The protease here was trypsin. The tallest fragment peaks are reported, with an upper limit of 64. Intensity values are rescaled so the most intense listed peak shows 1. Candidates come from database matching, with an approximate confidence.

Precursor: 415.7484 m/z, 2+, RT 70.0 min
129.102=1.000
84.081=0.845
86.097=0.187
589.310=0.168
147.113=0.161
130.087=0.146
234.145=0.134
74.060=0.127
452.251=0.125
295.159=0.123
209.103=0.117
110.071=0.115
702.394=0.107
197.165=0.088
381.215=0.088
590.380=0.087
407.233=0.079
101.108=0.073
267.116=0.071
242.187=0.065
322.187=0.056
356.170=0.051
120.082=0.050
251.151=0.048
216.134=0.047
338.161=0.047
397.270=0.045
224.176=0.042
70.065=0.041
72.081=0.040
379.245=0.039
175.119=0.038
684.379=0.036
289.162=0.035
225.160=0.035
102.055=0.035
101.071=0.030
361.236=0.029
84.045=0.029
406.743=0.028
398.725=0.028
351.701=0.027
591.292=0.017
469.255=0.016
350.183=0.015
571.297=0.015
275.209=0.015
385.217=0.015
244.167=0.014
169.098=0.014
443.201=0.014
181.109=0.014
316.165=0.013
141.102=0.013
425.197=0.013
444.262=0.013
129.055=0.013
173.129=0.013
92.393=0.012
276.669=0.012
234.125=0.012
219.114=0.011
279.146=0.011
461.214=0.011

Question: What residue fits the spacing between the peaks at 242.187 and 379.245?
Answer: The gap is 137.058, which matches histidine (H), residue mass 137.059.

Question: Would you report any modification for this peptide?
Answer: Nope.

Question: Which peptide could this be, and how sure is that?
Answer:
1. KLHAFSK	secure

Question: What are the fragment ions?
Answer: y1-H2O = 129.102, imm. K-NH3 = 84.081, imm. L/I = 86.097, y5 = 589.310, y1 = 147.113, y1-NH3 = 130.087, y2 = 234.145, y4 = 452.251, y5^2 = 295.159, imm. H = 110.071, y6 = 702.394, y3 = 381.215, parent-NH3^2 = 407.233, a1 = 101.108, b2 = 242.187, internal-LHA = 322.187, internal-HAF = 356.170, imm. F = 120.082, y2-H2O = 216.134, b2-H2O = 224.176, b3 = 379.245, b6 = 684.379, b2-NH3 = 225.160, b3-H2O = 361.236, parent-H2O^2 = 406.743, y6^2 = 351.701, internal-LHAF = 469.255, y5-H2O = 571.297, internal-HAFS = 443.201

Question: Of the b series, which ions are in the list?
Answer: b2, b3 and b6.

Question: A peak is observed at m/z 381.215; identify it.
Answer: The signal at m/z 381.215 is annotated y3: the last 3 residues (FSK), charge 1+.

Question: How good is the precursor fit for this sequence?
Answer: The theoretical m/z is 415.7478, which gives an error of +1.5 ppm.

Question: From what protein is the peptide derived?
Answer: L-glutamate gamma-semialdehyde dehydrogenase (F7218_02085, A0A7K1NZN3, Helicobacter pylori), residues 266 to 272; number of other genes with the same peptide: 37.